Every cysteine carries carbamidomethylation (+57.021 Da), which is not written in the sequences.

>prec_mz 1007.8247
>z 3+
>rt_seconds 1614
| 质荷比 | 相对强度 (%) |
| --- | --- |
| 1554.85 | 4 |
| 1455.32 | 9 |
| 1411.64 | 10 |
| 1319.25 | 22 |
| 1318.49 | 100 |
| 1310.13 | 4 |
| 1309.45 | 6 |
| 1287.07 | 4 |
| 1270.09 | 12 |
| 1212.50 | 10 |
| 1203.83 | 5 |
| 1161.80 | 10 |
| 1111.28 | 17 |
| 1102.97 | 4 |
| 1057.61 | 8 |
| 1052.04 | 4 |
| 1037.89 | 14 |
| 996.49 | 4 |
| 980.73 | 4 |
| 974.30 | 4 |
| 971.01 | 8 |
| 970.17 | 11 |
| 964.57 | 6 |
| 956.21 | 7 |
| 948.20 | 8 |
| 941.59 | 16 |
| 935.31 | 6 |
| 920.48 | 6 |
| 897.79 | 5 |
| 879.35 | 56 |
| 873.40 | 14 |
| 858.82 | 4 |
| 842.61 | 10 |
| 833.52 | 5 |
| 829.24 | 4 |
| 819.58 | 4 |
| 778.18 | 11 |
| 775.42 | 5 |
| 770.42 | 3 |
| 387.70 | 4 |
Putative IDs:
#1 ISGEPDTTFYVEKPATVEHTCATVVNR, 90%
Monoisotopic mass: 3020.4550 Da; Precursor error: -0.9 ppm; Explained intensity: 64%; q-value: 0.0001; Observed mass: 3020.452 Da
Matched peaks: 778.18 y14^2, 819.58 y7, 879.35 y23^3, 920.48 y8, 948.20 b9, 956.21 y17^2, 970.17 y26^3, 1037.89 y18^2, 1057.61 y9, 1111.28 b10 or y19^2, 1161.80 y20^2, 1212.50 y21^2, 1270.09 y22^2, 1318.49 y23^2, 1411.64 y25^2, 1554.85 y14

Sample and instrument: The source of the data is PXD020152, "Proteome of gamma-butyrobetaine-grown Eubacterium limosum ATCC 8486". Origin (species): Eubacterium limosum. Recorded for this sample: strain: ATCC 8486; genome: CP019962.1; material: cells; treatment: gamma-butyrobetaine as growth substrate; dose: 50 mM; medium: defined anaerobic low salt medium. The sample was digested using trypsin. The instrument in this experiment was Orbitrap Fusion. MS2 resolution: low (0.5 m/z tolerance).